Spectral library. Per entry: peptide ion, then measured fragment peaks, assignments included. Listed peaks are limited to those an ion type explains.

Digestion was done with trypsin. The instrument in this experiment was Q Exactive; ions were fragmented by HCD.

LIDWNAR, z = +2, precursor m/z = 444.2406
86.097 100 imm. L/I
87.056 3 imm. N
88.040 4 imm. D
112.087 2 imm. R-17
175.119 16 y1
199.181 30 a2
227.175 5 b2
546.278 9 y4
661.305 31 y5
774.387 4 y6
Probability correct: 0.98